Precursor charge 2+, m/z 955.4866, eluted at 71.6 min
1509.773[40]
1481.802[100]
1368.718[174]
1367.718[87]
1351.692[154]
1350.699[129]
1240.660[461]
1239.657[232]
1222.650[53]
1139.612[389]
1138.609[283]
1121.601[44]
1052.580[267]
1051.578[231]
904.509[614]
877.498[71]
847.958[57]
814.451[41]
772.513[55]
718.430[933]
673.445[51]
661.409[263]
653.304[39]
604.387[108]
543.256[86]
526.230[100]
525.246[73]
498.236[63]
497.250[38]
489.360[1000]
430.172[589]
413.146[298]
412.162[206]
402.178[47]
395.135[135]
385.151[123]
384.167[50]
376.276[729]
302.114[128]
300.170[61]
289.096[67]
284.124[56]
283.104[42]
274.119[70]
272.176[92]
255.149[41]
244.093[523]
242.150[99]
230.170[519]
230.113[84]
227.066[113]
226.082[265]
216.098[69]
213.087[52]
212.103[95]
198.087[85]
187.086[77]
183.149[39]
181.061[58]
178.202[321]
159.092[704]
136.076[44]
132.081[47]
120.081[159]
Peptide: QDWLQTSFWGGDLK(tmt)
ID confidence: 99%
Competing matches: none found
Precursor mass error: +0.7 ppm
Intensity explained: 80%
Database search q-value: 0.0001
Protein: Dipeptidyl peptidase 2 (Dpp7, Q9ET22)
Protein positions: 402-415
Organism: Mus musculus
Peak identities: y1 376.28 | y2 489.36 | y3 604.39 | y4 661.41 | y5 718.43 | y6 904.51 | y7 1051.58 | y8 1138.61 | y9 1239.66 | y10 1367.72 | b2 244.09 | b3 430.17 | b4 543.26 | y10-NH3 1350.70 | b2-H2O 226.08 | b2-NH3 227.07 | b3-H2O 412.16 | b3-NH3 413.15 | b4-H2O 525.25 | b4-NH3 526.23 | b5-H2O 653.30 | a2 216.10 | a3 402.18 | internal-QT-H2O 212.10 | internal-QT 230.11 | internal-LQ 242.15 | internal-WL-CO 272.18 | internal-DW-CO 274.12 | internal-WL 300.17 | internal-DW 302.11 | imm F 120.08 | imm W 159.09 | intact tag 230.17 | y7 M+1 1052.58 | y8 M+1 1139.61 | y10-NH3 M+1 1351.69

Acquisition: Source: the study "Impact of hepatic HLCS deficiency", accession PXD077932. Derived from Mus musculus. The sample: run type: fraction series; material: liver; genotype: Hlcs floxed; time: 24 h fasted; tmt mix: eGFP-injected control and iCre-injected Hlcs liver knockout; fraction: 5. The digestion used trypsin. Acquisition details: instrument Orbitrap Fusion Lumos, fragmentation HCD.